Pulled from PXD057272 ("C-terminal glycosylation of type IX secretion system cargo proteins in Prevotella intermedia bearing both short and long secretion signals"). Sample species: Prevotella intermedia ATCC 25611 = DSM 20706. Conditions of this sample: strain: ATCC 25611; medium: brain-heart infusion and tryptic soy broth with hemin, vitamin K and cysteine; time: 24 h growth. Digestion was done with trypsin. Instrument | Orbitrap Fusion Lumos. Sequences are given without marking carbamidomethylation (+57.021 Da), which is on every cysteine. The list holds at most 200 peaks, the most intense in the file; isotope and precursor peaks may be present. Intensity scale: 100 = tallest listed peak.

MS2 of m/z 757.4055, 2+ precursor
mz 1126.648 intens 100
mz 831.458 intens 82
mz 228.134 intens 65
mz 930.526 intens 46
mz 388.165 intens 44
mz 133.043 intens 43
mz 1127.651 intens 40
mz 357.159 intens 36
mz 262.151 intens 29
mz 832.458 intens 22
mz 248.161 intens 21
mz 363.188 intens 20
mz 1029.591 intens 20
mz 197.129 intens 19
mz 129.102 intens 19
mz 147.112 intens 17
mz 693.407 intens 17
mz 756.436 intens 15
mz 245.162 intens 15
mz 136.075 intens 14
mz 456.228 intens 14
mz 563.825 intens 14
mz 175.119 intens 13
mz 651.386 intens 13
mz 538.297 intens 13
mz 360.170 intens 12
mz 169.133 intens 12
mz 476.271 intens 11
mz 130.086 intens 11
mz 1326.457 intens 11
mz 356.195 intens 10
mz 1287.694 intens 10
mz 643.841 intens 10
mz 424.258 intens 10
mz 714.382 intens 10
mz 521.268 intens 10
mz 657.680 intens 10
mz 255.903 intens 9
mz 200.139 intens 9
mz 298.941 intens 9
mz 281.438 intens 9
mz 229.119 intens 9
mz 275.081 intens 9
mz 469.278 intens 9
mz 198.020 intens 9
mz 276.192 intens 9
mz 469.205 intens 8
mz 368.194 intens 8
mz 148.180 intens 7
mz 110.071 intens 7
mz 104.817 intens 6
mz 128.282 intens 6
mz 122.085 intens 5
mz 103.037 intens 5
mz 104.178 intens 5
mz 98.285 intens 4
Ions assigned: 147.112 y1 +K; 248.161 y2 +T; 363.188 y3 +D; 476.271 y4 +I; 831.458 y8; 930.526 y9 +V; 1029.591 y10 +V; 1126.648 y11 +P; 563.825 y11²⁺; 643.841 y12²⁺ +C; 228.134 b2 +LN; 388.165 b3 +C; 129.102 y1-H2O; 130.086 y1-NH3; 200.139 a2; 360.170 a3; 169.133 int(PV-CO); 197.129 int(PV); 229.119 int(ID); 275.081 int(NC); 356.195 int(GANI); 357.159 int(CPV); 424.258 int(PVVGA); 456.228 int(CPVV); 538.297 int(PVVGAN); 133.043 immonium C(cam); 832.458 y8 isotope; 1127.651 y11 isotope
Candidate sequences:
1. LNCPVVGANIIDTK, probability 99%
Modified residues: only the fixed ones; Molecular formula: C65H112N18O21S; Calculated monoisotopic mass: 1512.7970 Da; Error: -0.4 ppm; Share of listed intensity explained: 72%; Specificity: one end was not made by the enzyme; Order taken from the database: L1-N2, G7-I10